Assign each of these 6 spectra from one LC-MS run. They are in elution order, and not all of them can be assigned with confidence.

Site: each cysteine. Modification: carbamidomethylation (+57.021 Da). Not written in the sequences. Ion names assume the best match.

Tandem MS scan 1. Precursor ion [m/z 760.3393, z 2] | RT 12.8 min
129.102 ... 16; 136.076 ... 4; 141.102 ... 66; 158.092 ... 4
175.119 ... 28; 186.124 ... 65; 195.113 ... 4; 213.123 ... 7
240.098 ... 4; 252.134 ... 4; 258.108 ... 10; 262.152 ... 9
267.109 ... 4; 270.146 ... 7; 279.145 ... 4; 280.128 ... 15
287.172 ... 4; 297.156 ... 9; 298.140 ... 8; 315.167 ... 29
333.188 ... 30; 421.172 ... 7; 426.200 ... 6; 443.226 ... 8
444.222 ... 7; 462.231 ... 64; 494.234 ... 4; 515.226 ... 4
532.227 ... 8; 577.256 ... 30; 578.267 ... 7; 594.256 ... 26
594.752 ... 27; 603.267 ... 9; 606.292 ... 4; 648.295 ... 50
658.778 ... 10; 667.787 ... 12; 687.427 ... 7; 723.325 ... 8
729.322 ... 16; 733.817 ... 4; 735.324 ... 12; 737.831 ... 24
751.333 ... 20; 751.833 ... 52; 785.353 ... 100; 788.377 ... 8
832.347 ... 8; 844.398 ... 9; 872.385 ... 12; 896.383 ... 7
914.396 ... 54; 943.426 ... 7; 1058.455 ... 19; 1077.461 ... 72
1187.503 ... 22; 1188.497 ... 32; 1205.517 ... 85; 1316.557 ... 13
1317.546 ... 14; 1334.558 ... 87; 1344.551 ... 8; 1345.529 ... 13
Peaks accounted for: nothing assigned
Rank 1: unknown

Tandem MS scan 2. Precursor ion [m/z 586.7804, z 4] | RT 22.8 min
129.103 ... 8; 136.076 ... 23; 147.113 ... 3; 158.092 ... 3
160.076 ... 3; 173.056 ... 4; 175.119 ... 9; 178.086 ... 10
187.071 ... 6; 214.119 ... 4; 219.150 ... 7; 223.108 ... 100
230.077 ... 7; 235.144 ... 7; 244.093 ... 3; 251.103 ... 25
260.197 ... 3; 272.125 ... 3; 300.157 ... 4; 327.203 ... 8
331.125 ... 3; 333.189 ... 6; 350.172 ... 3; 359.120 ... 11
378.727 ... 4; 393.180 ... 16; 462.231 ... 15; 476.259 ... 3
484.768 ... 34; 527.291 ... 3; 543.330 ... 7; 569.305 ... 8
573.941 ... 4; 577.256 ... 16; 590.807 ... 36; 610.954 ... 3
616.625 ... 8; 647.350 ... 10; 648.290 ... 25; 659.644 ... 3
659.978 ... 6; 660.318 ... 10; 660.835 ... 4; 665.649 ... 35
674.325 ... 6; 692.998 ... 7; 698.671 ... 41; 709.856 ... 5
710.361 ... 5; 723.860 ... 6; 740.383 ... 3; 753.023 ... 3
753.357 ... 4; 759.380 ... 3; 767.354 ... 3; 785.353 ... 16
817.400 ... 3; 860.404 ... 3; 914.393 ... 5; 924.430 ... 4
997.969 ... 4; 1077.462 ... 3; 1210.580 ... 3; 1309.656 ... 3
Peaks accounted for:
  175.119 y1 +R
  333.189 y3 +AS
  462.231 y4 +E
  577.256 y5 +D
  648.290 y6 +A
  785.353 y7 +H
  393.180 y7^2+
  914.393 y8 +E
  1077.462 y9 +Y
  860.404 y14^2+
  573.941 y14^3+
  924.430 y15^2+ +Q
  616.625 y15^3+
  997.969 y16^2+ +F
  665.649 y16^3+
  698.671 y17^3+ +V
  753.023 y18^3+ +Y
  251.103 b2 +SY
  350.172 b3 +V
  158.092 y1-NH3
  223.108 a2
  187.071 int(AD)
  136.076 Y immonium
  753.357 y18^3+ M+1
Rank 1: SYVFQTRKEQYEHADEASR
Match confidence: 99%
Also possible: nothing close

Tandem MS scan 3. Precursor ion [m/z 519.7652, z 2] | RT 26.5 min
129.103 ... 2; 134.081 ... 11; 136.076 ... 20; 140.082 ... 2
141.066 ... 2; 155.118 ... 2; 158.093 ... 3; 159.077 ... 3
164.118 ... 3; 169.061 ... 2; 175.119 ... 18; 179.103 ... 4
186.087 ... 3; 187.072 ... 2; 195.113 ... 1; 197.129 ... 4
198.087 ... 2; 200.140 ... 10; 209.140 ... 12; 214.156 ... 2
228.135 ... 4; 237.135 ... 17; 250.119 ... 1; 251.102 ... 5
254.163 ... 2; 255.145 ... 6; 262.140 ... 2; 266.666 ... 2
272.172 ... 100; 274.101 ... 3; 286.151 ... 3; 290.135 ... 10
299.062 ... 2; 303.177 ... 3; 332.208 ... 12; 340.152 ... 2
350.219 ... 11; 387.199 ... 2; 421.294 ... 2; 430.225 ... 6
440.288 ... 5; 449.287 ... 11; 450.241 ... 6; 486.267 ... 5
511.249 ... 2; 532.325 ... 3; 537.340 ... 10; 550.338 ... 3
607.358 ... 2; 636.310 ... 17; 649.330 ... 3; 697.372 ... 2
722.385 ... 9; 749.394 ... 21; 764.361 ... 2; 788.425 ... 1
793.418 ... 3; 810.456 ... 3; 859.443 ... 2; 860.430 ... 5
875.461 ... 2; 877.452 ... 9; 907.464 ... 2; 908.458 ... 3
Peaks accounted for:
  175.119 y1 +R
  788.425 y7
  875.461 y8 +S
  251.102 b2 +YS
  636.310 b6
  749.394 b7 +L
  158.093 y1-NH3
  511.249 parent-NH3^2+
  136.076 Y immonium
Rank 1: YSGTLNLDR
Match confidence: 45%
Also possible: something else (55%)

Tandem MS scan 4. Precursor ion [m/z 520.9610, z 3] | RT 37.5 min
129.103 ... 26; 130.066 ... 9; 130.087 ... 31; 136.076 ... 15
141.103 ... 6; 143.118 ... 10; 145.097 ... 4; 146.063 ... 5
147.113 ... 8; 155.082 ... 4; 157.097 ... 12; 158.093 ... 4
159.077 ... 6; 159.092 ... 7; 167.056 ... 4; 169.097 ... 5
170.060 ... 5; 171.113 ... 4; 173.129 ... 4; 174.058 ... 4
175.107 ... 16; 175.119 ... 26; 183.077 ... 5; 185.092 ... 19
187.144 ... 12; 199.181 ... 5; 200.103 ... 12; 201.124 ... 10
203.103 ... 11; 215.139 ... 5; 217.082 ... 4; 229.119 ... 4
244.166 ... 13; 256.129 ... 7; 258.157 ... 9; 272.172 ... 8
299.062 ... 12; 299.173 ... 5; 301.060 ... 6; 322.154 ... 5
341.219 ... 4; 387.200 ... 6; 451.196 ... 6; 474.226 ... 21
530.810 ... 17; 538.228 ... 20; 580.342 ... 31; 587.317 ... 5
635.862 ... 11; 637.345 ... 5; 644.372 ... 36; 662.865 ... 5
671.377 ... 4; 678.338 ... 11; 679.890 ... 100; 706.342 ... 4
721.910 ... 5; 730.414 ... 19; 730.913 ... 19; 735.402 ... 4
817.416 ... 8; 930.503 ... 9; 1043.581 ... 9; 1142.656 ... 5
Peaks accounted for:
  175.119 y1 +R
  678.338 y5
  530.810 y8^2+ +LIR
  580.342 y9^2+ +V
  644.372 y10^2+ +Q
  679.890 y11^2+ +A
  730.414 y12^2+ +T
  203.103 b2 +TT
  158.093 y1-NH3
  817.416 y6-NH3
  930.503 y7-NH3
  1043.581 y8-NH3
  1142.656 y9-NH3
  635.862 y10-NH3^2+
  671.377 y11-NH3^2+
  185.092 b2-H2O
  256.129 b3-H2O
  175.107 a2
  200.103 int(AQ)
  299.173 int(AQV)
  341.219 int(QVL)
  730.913 y12^2+ M+1
Rank 1: TTAQVLIRFPMQR
Match confidence: 99%
Also possible: nothing close

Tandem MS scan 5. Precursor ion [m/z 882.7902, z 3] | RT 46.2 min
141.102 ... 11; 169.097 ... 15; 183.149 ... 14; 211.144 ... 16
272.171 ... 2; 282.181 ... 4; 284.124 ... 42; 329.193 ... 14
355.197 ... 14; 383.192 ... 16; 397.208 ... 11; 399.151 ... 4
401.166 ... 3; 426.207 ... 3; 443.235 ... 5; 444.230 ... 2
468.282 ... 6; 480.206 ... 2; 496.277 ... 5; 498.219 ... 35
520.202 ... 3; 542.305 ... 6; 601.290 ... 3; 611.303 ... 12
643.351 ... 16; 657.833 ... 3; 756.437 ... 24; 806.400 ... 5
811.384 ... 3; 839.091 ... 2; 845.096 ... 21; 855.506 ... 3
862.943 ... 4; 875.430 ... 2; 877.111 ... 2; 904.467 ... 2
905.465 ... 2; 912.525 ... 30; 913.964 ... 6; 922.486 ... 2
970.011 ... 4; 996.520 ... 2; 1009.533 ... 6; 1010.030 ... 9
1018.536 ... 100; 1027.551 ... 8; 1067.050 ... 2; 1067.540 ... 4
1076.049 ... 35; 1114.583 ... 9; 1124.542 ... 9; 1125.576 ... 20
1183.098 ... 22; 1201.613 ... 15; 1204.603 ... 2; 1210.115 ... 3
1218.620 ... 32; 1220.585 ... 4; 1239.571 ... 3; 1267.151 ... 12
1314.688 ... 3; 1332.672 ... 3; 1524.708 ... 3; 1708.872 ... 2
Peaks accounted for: nothing assigned
Rank 1: no reliable match

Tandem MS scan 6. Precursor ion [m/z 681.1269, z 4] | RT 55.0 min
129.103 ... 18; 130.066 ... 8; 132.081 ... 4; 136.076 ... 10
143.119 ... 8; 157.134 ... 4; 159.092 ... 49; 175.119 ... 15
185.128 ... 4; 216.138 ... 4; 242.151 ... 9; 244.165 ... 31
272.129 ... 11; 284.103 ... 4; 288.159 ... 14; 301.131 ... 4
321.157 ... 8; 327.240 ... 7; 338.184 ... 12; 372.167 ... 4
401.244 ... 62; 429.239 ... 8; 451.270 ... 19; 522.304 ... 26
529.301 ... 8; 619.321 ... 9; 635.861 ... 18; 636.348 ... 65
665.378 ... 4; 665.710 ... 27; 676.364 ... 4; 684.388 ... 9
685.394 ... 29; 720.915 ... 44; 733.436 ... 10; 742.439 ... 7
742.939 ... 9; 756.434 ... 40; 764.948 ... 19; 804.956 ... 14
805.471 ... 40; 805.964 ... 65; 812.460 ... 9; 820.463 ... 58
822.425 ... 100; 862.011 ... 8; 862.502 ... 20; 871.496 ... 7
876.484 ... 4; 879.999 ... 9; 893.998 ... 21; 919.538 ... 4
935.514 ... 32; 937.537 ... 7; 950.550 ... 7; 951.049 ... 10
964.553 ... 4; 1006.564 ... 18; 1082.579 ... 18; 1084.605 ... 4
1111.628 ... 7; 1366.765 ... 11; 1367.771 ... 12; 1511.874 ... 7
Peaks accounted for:
  175.119 y1 +R
  338.184 y2 +Y
  451.270 y3 +L
  522.304 y4 +A
  636.348 y5 +N
  822.425 y6 +W
  935.514 y7 +L
  1082.579 y8 +F
  529.301 b5
  676.364 b6 +F
  635.861 b11^2+
  685.394 b12^2+ +V
  720.915 b13^2+ +A
  1511.874 b14 +A
  756.434 b14^2+
  820.463 b15^2+ +Q
  893.998 b16^2+ +F
  950.550 b17^2+ +L
  321.157 y2-NH3
  619.321 y5-NH3
  157.134 int(AL-CO)
  185.128 int(AL)
  242.151 int(VAA)
  301.131 int(WN)
  372.167 int(WNA)
  136.076 Y immonium
  159.092 W immonium
  951.049 b17^2+ M+1
Rank 1: KGETIFVERPLVAAQFLWNALYR
Match confidence: 99%
Also possible: nothing close

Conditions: The sample was obtained from Homo sapiens. Conditions of this sample: material: lens fiber cells; extract: urea-insoluble fraction. The protease here was trypsin. Which instrument and fragmentation? Q Exactive and HCD.